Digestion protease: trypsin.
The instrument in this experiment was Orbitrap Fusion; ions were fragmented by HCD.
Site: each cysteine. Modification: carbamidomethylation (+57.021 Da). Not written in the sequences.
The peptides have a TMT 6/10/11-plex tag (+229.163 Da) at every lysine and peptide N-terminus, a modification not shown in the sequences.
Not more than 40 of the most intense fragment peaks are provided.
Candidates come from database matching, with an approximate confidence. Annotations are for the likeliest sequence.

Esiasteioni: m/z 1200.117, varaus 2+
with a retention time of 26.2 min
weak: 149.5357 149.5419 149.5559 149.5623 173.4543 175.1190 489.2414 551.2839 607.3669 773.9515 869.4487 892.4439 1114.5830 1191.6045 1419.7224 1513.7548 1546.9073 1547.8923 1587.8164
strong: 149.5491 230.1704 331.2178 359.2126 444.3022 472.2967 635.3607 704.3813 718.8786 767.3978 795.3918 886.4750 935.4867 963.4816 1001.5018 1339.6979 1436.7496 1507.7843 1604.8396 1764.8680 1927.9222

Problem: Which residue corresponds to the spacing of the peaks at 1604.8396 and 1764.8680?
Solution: Taking the difference yields 160.0284, in agreement with cysteine (C) with carbamidomethylation, residue mass 160.0306.

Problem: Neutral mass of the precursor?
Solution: Neutral mass: 2398.219 Da; formula: (m/z − 1.00728) × 2.

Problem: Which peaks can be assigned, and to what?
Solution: 175.1190 = y1 +R, 489.2414 = y4 +QGE, 886.4750 = y8, 1001.5018 = y9 +D, 1114.5830 = y10 +I, 1339.6979 = y12 +PQ, 1436.7496 = y13 +P, 718.8786 = y13++, 1507.7843 = y14 +A, 1604.8396 = y15 +P, 1764.8680 = y16 +C, 1927.9222 = y17 +Y, 359.2126 = b1 +E, 472.2967 = b2 +I, 635.3607 = b3 +Y, 795.3918 = b4 +C, 892.4439 = b5 +P, 963.4816 = b6 +A, 1513.7548 = b11, 869.4487 = y8-NH3, 1419.7224 = y13-NH3, 1587.8164 = y15-NH3, 331.2178 = a1, 444.3022 = a2, 607.3669 = a3, 767.3978 = a4, 935.4867 = a6, 1191.6045 = parent-NH3++, 551.2839 = int(PPQID), 230.1704 = cleaved tag

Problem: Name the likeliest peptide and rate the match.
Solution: EIYCPAPPQIDNGIIQGER
Reliability: 0.99